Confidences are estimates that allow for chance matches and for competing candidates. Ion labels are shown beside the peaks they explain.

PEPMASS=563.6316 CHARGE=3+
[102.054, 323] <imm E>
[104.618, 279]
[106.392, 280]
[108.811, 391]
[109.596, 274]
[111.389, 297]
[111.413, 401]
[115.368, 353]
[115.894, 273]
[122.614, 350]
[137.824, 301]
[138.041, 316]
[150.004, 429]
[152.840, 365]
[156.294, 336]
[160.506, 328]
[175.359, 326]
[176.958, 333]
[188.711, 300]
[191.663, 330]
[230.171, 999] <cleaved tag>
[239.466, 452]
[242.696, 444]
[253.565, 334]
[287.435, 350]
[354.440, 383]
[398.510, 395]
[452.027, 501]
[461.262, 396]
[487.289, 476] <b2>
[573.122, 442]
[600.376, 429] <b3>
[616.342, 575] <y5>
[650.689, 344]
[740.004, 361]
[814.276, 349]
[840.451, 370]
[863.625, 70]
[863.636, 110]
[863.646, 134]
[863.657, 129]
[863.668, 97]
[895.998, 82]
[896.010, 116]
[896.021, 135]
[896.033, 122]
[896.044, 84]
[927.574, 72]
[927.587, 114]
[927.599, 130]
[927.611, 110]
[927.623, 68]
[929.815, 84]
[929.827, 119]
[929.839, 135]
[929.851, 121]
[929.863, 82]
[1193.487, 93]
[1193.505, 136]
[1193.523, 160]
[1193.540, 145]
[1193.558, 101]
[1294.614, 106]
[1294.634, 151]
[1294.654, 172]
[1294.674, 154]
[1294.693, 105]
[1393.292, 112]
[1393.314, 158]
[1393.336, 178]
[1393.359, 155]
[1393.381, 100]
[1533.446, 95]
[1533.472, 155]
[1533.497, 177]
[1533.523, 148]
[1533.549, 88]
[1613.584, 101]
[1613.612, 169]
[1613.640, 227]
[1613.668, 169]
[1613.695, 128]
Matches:
* [+229.1629]-WAIGDDSVIEQAR	90%
Mods: a TMT 6/10/11-plex tag on the N-terminus
Precursor mass error: -0.2 ppm
Share of listed intensity explained: 14%
Bond coverage: 3 of 12
From protein: Uncharacterized protein (MGAL_10B052987, A0A8B6D0G2)
Location: 59-71
Species: Mytilus galloprovincialis
Measured neutral mass: 1687.873 Da
Residues whose order the peaks leave open: W1-A2, G4-V8, I9-R13

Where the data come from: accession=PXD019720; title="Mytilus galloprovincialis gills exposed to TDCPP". Species: Mytilus galloprovincialis. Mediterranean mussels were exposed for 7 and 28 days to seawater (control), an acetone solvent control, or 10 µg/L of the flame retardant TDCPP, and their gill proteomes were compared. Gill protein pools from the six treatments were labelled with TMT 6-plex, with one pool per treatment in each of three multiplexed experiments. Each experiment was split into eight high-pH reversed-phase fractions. Protease used: trypsin. The spectra were recorded on LTQ Orbitrap Elite.